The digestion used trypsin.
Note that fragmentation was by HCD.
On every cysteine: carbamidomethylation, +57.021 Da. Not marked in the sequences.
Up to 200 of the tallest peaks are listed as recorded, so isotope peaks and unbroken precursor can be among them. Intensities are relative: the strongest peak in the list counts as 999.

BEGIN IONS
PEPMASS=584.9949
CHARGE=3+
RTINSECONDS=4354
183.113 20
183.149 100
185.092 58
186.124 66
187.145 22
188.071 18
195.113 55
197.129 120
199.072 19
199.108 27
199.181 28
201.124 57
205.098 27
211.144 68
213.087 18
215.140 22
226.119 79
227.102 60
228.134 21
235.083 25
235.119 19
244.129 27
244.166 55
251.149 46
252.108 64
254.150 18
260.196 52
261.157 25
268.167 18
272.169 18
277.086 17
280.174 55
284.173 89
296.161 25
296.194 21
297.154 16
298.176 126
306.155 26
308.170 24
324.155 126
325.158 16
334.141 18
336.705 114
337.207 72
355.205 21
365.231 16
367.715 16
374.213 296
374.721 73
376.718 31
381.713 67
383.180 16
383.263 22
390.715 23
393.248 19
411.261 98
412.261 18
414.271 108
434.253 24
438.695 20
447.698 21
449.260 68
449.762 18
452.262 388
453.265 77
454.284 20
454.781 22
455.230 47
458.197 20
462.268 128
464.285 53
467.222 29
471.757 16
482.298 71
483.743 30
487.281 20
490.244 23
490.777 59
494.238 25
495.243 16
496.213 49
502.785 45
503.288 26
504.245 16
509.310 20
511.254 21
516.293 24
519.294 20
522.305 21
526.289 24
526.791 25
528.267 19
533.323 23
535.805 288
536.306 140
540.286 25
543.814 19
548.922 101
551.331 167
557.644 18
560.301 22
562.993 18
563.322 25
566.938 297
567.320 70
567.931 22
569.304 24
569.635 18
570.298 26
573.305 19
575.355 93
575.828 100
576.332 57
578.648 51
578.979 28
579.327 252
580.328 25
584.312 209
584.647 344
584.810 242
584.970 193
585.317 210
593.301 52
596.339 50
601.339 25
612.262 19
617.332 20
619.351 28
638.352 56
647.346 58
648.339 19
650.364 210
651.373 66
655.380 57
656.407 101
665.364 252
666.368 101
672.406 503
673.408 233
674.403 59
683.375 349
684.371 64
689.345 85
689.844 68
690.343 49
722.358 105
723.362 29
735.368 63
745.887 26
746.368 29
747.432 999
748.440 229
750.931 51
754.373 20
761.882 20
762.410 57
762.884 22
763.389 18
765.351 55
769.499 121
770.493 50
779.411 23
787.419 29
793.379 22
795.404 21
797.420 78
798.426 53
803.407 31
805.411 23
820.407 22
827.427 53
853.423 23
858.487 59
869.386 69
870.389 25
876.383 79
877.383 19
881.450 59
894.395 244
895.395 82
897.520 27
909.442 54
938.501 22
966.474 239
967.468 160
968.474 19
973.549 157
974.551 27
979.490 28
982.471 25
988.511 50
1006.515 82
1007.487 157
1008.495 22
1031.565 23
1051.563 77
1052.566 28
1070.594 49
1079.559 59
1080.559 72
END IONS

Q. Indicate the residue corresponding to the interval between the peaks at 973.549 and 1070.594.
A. The two peaks differ by 97.045; this matches proline (P), residue mass 97.053.

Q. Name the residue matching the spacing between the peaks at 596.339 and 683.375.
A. The gap equals 87.036 and corresponds to serine (S), which has a residue mass of 87.032.

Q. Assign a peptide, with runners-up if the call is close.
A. SPLLAGGSPPQ[Deamidated]PVVPAHK (firm)

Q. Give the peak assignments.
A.
  185.09 b2
  268.17 internal-VPA
  284.17 y2
  298.18 b3
  306.16 internal-PAH
  324.16 internal-PPQ[Deamidated]
  325.16 internal-PPQ[Deamidated] isotope
  355.21 y3
  383.26 a4
  393.25 b4-18
  411.26 b4
  412.26 b4 isotope
  434.25 y4-18
  452.26 y4
  453.27 y4 isotope
  464.29 b5-18
  482.30 b5
  487.28 y9^2
  509.31 internal-PLLAGG
  535.81 y10^2
  536.31 y10^2 isotope
  551.33 y5
  579.33 y11^2
  596.34 b7
  655.38 a8
  665.36 b8-18
  666.37 b8-18 isotope
  683.38 b8
  762.41 b9-18
  973.55 y9
  974.55 y9 isotope
  988.51 b11-18
  1006.52 b11
  1070.59 y10

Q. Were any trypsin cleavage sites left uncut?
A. There are none.

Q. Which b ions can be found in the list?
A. b2, b3, b4, b5, b7, b8 and b11.

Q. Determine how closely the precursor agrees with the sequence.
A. The error is +3.3 ppm, given a calculated m/z of 584.9929.

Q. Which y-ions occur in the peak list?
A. y2, y3, y4, y5, y9, y10 and y11.